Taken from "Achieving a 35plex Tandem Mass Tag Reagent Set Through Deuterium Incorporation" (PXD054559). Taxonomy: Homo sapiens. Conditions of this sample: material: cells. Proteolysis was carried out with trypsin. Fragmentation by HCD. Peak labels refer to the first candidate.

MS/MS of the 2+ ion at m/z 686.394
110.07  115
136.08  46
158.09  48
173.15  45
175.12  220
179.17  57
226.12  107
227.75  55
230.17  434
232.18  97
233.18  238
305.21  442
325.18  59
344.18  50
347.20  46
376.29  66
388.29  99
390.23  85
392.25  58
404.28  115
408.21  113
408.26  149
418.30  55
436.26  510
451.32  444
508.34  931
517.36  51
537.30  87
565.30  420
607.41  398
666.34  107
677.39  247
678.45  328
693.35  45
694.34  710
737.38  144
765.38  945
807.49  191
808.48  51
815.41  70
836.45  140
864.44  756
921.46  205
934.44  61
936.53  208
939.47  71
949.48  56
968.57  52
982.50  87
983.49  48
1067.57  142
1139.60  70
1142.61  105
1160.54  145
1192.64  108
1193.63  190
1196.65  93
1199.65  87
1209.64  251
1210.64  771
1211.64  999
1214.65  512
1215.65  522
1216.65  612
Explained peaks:
451.32 y1
508.34 y2
607.41 y3
678.45 y4
807.49 y5
936.53 y6
436.26 b1
565.30 b2
694.34 b3
765.38 b4
864.44 b5
921.46 b6
408.26 a1
537.30 a2
666.34 a3
737.38 a4
836.45 a5
677.39 precursor-H2O^2+
305.21 whole tag
Peptide: [TMTpro]-MEEAVGK[TMTpro], near certain
Molecular formula: C47[13C]14H104N10[15N]4O18S
Calculated monoisotopic mass: 1370.7725 Da
Bonds covered: 6 of 6
Protein: Protein ARK2N (ARK2N, Q96B23)
Residues: 3-9
Stretches of unproven order: none